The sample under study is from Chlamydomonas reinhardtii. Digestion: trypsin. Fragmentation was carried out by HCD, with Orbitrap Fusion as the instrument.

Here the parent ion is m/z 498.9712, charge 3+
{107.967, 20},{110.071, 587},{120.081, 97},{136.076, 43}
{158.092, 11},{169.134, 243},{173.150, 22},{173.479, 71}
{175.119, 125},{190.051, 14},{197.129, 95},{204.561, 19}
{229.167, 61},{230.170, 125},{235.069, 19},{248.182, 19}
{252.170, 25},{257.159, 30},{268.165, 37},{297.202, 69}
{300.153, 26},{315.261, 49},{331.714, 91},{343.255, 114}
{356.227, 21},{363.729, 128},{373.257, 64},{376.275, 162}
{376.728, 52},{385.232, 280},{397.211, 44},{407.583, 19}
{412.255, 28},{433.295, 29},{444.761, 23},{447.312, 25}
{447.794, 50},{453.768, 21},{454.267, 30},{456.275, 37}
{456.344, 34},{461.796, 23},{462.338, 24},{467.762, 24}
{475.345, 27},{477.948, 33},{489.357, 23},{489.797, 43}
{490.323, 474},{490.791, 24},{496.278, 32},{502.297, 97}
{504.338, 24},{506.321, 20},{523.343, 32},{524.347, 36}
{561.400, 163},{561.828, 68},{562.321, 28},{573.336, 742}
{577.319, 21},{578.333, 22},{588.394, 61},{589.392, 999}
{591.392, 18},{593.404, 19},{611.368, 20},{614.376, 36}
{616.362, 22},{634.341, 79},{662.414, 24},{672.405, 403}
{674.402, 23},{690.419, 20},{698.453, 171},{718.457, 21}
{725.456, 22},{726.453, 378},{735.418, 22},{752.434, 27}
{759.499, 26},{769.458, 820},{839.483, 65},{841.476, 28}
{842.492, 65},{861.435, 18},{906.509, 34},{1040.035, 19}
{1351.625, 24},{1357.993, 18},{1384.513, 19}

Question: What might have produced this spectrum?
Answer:
  [+229.1629]-IFVHPVAEVVR (99%)

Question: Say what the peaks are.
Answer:
175.119 y1 +R
373.257 y3 +VV
502.297 y4 +E
573.336 y5 +A
672.405 y6 +V
769.458 y7 +P
385.232 y7^2+
906.509 y8 +H
343.255 b1 +[+229.1629]-I
490.323 b2 +F
589.392 b3 +V
726.453 b4 +H
363.729 b4^2+
412.255 b5^2+ +P
561.828 b8^2+ +VAE
611.368 b9^2+ +V
158.092 y1-NH3
257.159 y2-NH3
356.227 y3-NH3
752.434 y7-NH3
444.761 y8-H2O^2+
315.261 a1
561.400 a3
698.453 a4
169.134 int. PV-CO
197.129 int. PV
268.165 int. PVA
300.153 int. VAE
397.211 int. PVAE
496.278 int. PVAEV
110.071 immonium H
120.081 immonium F
230.170 intact tag

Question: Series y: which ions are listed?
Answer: y1, y3, y4, y5, y6, y7 and y8.

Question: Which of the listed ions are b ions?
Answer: b1, b2, b3, b4, b5, b8 and b9.

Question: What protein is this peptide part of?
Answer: Nitrogen regulatory protein PII (GLB1, A0ABF7PHF3), residues 170 to 180 (shared; other genes: 1).

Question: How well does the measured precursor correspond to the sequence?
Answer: We calculate m/z 498.9713, so the error is -0.2 ppm.